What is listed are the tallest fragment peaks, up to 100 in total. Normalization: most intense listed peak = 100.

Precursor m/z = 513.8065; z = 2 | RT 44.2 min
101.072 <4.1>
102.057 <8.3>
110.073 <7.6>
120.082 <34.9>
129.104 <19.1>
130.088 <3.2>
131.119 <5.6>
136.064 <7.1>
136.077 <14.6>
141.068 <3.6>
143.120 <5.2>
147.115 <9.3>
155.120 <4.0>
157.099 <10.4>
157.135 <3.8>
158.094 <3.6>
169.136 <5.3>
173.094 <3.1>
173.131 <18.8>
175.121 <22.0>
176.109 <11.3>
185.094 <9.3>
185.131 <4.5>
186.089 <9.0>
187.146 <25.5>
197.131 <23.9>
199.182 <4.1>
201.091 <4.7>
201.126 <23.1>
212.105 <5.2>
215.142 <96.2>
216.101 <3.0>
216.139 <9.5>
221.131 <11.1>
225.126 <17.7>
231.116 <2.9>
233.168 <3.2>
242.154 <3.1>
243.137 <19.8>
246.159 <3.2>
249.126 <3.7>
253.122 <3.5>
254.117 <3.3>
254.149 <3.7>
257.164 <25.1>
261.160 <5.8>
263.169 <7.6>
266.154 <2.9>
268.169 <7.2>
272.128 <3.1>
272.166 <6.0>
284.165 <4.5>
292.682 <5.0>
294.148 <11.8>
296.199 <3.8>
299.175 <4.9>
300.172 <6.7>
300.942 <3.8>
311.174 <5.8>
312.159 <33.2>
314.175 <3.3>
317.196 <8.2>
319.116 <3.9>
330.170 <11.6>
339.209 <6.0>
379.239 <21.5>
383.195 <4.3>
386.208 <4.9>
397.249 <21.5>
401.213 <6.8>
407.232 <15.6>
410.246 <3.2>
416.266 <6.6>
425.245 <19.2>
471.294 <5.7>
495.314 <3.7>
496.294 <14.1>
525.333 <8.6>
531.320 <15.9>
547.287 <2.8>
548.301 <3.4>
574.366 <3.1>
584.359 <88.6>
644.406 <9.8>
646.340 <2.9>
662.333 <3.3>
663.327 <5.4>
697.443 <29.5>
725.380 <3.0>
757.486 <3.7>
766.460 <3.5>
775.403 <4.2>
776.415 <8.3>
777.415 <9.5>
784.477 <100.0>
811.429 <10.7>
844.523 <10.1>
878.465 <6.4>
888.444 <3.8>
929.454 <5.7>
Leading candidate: ELSLAPVAAR
Certainty: 0.99
Mods: none | Precursor mass error: +11.2 ppm | Share of listed intensity explained: 55% | Bond coverage: 8 of 9
What each peak is:
102.057	a1
157.135	int. LA-CO
158.094	y1-NH3
169.136	int. PV-CO
173.131	int. LS-CO
175.121	y1
185.131	int. LA
197.131	int. PV
201.126	int. LS
215.142	a2
225.126	b2-H2O
242.154	int. VAA
243.137	b2
246.159	y2
257.164	y5++
268.169	int. APV
272.166	int. SLA
292.682	y6++
300.172	y3-NH3
312.159	b3-H2O
317.196	y3
330.170	b3
339.209	int. APVA
416.266	y4
425.245	b4-H2O
496.294	y5-NH3
584.359	y6
697.443	y7
766.460	y8-H2O
784.477	y8

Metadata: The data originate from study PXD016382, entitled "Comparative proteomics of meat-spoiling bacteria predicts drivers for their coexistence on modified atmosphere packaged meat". Experimental condition: material: bacterial cells; medium: meat simulation medium; time: exponential growth phase. Enzymatic digestion was performed using trypsin. Spectra were recorded on Q Exactive HF-X using HCD fragmentation.